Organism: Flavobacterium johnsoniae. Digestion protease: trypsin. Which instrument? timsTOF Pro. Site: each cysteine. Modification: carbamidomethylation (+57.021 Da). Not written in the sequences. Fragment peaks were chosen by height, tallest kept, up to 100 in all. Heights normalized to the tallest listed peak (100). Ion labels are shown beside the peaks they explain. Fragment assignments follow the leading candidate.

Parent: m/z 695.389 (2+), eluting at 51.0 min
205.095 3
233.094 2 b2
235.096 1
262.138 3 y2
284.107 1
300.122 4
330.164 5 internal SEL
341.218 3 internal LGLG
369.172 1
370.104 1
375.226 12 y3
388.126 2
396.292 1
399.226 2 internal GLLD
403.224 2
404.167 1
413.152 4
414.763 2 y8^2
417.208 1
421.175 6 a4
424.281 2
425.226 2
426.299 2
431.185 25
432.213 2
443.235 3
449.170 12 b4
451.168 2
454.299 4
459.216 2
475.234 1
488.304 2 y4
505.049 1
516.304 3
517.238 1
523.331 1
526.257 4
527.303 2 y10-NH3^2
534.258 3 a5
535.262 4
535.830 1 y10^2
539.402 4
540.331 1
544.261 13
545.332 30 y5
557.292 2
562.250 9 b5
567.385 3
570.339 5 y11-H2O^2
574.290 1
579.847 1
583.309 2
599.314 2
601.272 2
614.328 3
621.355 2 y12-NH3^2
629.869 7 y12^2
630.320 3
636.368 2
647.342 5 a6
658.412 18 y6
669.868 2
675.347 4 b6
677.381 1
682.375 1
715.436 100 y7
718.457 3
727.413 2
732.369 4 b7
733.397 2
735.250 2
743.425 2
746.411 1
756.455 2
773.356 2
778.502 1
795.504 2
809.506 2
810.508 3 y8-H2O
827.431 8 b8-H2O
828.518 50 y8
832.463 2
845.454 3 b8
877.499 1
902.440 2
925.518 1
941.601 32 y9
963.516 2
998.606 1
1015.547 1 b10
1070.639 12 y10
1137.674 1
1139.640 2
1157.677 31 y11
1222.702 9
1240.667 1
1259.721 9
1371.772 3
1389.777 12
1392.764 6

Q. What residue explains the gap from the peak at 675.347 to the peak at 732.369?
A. Difference 57.022, in line with glycine (G) (residue mass 57.021).

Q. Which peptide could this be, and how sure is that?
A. {"MTSELLGLGLLDK": 0.99}

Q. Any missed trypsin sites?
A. No, none.

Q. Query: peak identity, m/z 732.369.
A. Ion: b7. m/z: 732.369. Corresponds to the first 7 residues (MTSELLG), charge 1+.

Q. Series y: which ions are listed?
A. y2, y3, y4, y5, y6, y7, y8, y9, y10, y11 and y12.